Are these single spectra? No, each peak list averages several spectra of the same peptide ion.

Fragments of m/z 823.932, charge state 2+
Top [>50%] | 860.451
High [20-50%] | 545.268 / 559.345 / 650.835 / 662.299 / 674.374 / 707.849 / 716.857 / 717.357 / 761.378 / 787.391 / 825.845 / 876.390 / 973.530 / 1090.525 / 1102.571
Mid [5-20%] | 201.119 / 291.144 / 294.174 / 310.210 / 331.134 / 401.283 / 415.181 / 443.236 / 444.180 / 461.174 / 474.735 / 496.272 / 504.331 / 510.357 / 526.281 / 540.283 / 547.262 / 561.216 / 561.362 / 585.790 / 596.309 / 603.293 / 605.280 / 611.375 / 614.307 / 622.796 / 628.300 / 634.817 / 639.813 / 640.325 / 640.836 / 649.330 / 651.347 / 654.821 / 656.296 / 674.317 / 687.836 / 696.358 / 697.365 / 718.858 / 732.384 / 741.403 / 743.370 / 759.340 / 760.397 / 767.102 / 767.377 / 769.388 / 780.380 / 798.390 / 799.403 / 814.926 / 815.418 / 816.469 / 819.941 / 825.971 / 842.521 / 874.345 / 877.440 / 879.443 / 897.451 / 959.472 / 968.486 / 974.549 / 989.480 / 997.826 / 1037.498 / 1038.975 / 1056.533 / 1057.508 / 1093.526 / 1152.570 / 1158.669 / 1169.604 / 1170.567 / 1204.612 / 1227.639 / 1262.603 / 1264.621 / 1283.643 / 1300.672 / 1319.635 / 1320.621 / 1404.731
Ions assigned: y3+ +IIR at 401.283 | y5+ +GT at 559.345 | y6+ +D at 674.374 | y7+ +W at 860.451 | y8+ +L at 973.530 | y9+ +E at 1102.571 | y10+ +C(+57.02) at 1262.603 | y11+ +G at 1319.635 | y12++ +L at 716.857 | y13++ +T at 767.377 | b5+ at 545.268 | b6+ +E at 674.317 | b7+ +L at 787.391 | y10-H2O++ at 622.796 | y12-H2O++ at 707.849 | b3-H2O+ at 310.210 | b6-H2O+ at 656.296 | b7-H2O+ at 769.388 | precursor-H2O++ at 814.926 | precursor-NH3++ at 815.418 | internal-LGC(+57.02) at 331.134 | y12++ iso1 at 717.357 | y8+ iso1 at 974.549 | y11+ iso1 at 1320.621
Proposed peptide: LTLGC(+57.02)ELWDGTIIR
Chance of being right: 0.99
Mods: carbamidomethylation on C5
Chemical formula: C73H119N19O22S
Explained intensity: 43%
Order not fixed by the main ion series: G10-T11, I12-R14

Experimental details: Sample origin: Zea mays. These are CID spectra.